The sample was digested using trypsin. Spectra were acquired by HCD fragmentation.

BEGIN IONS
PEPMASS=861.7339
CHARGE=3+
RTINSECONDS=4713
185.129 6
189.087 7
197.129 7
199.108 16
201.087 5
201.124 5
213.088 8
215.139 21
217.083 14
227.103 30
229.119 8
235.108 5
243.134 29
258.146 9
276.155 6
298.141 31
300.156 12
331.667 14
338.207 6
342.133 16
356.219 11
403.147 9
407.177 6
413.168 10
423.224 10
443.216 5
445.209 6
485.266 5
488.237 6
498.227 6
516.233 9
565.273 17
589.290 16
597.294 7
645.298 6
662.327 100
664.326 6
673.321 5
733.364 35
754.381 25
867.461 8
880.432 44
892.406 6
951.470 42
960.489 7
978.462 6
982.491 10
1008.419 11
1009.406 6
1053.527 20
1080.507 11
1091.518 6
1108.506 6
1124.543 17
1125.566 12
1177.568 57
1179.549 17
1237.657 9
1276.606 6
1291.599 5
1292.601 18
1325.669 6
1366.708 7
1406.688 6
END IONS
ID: SEADLGQC[Carbamidomethyl]FVAIDPEAFAPGFADR (confidence 99%)
Modified residues: carbamidomethylation on C8
Chemical formula: C114H167N29O38S
Calculated monoisotopic mass: 2582.1748 Da
Share of listed intensity explained: 65%
Backbone bonds with an ion: 12 of 23
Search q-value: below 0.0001
Observed mass: 2582.180 Da
Assigned peaks:
- 565.27: y5+
- 662.33: y6+
- 331.67: y6++
- 733.36: y7+
- 880.43: y8+
- 951.47: y9+
- 1080.51: y10+
- 1177.57: y11+
- 589.29: y11++
- 1292.60: y12+
- 217.08: b2+
- 403.15: b4+
- 516.23: b5+
- 1008.42: b9+
- 1291.60: b12+
- 645.30: y6-NH3+
- 189.09: a2+
- 488.24: a5+
- 185.13: internal AI
- 199.11: internal PE-CO
- 201.09: internal EA
- 201.12: internal DL-CO
- 213.09: internal DP
- 227.10: internal PE
- 229.12: internal DL
- 298.14: internal PEA
- 300.16: internal ADL
- 342.13: internal DPE
- 407.18: internal C[Carbamidomethyl]FV
- 413.17: internal DPEA
- 445.21: internal PEAF
Likely also present: ELLELAADLPAFYEK, 2+, precursor 861.46. Ions: b2+ 243.13, y2+ 276.16, b3+ 356.22, y6+ 754.38, y7+ 867.46, y8+ 982.49, y9+ 1053.53, y11+ 1237.66